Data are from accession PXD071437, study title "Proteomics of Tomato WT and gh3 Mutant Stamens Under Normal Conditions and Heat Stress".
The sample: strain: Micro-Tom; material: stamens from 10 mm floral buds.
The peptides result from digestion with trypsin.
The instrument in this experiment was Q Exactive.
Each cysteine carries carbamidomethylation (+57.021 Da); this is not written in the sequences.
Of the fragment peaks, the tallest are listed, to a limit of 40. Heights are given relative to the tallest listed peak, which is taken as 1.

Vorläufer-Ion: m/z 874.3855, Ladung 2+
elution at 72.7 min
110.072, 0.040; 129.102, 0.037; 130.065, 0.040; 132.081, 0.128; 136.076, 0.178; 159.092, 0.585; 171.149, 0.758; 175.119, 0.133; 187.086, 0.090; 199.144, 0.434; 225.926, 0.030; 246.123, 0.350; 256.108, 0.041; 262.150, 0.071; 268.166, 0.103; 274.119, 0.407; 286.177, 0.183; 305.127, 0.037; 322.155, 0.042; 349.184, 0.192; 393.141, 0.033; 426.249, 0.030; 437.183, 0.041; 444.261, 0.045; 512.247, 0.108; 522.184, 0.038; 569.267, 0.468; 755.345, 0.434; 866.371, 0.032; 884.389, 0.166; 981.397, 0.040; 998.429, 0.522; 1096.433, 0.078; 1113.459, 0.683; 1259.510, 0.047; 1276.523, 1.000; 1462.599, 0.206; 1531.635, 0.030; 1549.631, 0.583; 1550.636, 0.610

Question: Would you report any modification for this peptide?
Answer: None to report.

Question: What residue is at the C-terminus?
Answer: Arginine (R)

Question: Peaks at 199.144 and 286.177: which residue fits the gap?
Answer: The gap is 87.033, which matches serine (S), residue mass 87.032.

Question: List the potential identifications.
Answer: VVSWYDNEWGYSSR
Match confidence: very high

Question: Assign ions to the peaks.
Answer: 175.119 is y1, 262.150 is y2, 349.184 is y3, 512.247 is y4, 569.267 is y5, 755.345 is y6, 884.389 is y7, 998.429 is y8, 1113.459 is y9, 1276.523 is y10, 1462.599 is y11, 1549.631 is y12, 199.144 is b2, 286.177 is b3, 866.371 is y7-18, 981.397 is y8-17, 1096.433 is y9-17, 1531.635 is y12-18, 268.166 is b3-18, 171.149 is a2, 246.123 is internal SW-28, 256.108 is internal SW-18, 274.119 is internal SW, 393.141 is internal YDN, 437.183 is internal SWY, 522.184 is internal YDNE, 136.076 is Imm-Y, 159.092 is Imm-W, 1550.636 is y12 iso1

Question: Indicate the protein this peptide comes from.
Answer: Glyceraldehyde-3-phosphate dehydrogenase (GAPC2, A0A3Q7GDG7), residues 314 to 327 (shared; other genes: 1).

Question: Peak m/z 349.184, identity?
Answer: The peak at m/z 349.184 is y3: the last 3 residues (SSR), charge 1+.

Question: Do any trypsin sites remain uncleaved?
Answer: Missed sites: 0.